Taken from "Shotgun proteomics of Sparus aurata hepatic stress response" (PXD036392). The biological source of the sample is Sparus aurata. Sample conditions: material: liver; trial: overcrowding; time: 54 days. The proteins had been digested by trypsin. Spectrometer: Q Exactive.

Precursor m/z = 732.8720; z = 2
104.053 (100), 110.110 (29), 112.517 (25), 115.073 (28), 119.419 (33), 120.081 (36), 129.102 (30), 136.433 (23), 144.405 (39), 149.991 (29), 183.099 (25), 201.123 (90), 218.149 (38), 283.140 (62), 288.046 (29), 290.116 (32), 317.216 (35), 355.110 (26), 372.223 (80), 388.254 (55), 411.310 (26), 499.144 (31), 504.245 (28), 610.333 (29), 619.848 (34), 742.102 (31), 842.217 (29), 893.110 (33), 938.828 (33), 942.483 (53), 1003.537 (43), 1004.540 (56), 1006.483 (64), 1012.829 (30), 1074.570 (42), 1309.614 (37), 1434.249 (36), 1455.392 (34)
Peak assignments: 104.053 is Imm-M, 129.102 is y1-H2O, 201.123 is y2-NH3, 218.149 is y2, 290.116 is b3, 317.216 is y3, 388.254 is y4, 1003.537 is y10, 1074.570 is y11
Match: TGMTASESQLAAVAK
Assignment confidence: probable, 90%
Competing matches: none
Matched intensity: 31%; Observed mass: 1463.729 Da